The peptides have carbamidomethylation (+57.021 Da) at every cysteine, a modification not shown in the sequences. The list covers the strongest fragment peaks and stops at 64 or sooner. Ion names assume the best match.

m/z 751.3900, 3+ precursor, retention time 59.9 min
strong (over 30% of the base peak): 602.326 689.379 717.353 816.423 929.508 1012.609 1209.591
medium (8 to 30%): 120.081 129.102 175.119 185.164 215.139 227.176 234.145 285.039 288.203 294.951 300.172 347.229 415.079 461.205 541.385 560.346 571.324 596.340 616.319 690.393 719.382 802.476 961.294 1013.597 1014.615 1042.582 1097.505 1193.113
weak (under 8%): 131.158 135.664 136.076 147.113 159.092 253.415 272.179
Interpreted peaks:
m/z 175.12: y1
m/z 288.20: y2
m/z 602.33: y5
m/z 717.35: y6
m/z 816.42: y7
m/z 929.51: y8
m/z 1042.58: y9
m/z 300.17: b2
m/z 1097.51: b9
m/z 272.18: a2
m/z 215.14: internal LT
m/z 227.18: internal LL
m/z 136.08: Imm-Y
m/z 159.09: Imm-W
ID: WLTYYPSGQ[Deamidated]LLIVDGQELR, leaning, 80% or WLTYYPSGQLLIVDGQELR at M+1, doubtful, 20%
Either deamidation, or the instrument picked a heavier isotope.
Observed mass: 2251.148 Da

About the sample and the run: The sample was taken from Homo sapiens. The proteins underwent trypsin digestion. The spectra were recorded with HCD fragmentation.